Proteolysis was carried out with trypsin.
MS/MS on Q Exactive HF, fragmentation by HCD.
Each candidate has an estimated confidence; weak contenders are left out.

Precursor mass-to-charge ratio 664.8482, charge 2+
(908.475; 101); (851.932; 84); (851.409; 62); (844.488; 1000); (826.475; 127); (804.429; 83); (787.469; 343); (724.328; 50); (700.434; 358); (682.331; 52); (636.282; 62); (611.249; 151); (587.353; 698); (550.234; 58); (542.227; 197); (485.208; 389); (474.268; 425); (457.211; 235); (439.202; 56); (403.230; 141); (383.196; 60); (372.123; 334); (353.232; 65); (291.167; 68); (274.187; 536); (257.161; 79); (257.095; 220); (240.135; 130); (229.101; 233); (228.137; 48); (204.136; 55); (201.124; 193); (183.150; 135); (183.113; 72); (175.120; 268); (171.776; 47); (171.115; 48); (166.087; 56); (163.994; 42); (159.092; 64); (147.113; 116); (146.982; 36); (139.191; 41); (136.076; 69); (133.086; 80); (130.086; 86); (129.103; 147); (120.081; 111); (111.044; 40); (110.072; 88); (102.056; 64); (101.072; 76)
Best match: C(pyrocam)LDLGSIIAEVR (likely)
Ion assignments: 175.120 = y1+, 274.187 = y2+, 403.230 = y3+, 474.268 = y4+, 587.353 = y5+, 700.434 = y6+, 787.469 = y7+, 844.488 = y8+, 257.095 = b2+, 372.123 = b3+, 485.208 = b4+, 542.227 = b5+, 257.161 = y2-NH3+, 826.475 = y8-H2O+, 611.249 = b6-H2O+, 724.328 = b7-H2O+, 229.101 = a2+, 457.211 = a4+, 171.115 = int(LG), 183.113 = int(SI-H2O), 201.124 = int(SI), 102.056 = Imm-E